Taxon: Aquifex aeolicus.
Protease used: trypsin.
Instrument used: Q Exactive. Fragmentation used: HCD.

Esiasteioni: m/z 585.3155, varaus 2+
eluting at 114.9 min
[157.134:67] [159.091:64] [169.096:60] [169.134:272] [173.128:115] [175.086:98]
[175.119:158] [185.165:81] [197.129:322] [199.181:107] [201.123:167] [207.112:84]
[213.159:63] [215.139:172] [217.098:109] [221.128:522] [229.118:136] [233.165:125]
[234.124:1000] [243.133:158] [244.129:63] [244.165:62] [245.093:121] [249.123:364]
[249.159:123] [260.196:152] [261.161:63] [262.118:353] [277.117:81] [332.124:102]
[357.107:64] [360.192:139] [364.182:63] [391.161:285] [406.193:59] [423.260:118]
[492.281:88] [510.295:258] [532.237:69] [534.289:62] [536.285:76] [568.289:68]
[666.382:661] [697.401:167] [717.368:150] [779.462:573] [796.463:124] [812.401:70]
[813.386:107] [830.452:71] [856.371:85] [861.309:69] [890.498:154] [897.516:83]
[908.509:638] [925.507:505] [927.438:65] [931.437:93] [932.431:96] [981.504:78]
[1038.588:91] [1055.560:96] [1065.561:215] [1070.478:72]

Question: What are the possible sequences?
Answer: NFELGVSYLK [0.99]

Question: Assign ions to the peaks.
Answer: 215.139 is internal-EL-CO | 234.124 is a2 | 243.133 is internal-EL | 244.129 is internal-GVS | 245.093 is b2-NH3 | 249.123 is internal-FE-CO | 260.196 is y2 | 262.118 is b2 | 277.117 is internal-FE | 391.161 is b3 | 423.260 is y3 | 492.281 is y4-H2O | 510.295 is y4 | 666.382 is y6 | 779.462 is y7 | 890.498 is y8-H2O | 908.509 is y8

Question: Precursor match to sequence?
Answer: The calculated m/z comes out at 585.3137, for an error of +3.1 ppm.

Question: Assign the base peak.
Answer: The signal at m/z 234.124 corresponds to a2, namely the first 2 residues (NF), charge 1+, minus CO.

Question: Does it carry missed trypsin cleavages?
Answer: Missed cleavages: none.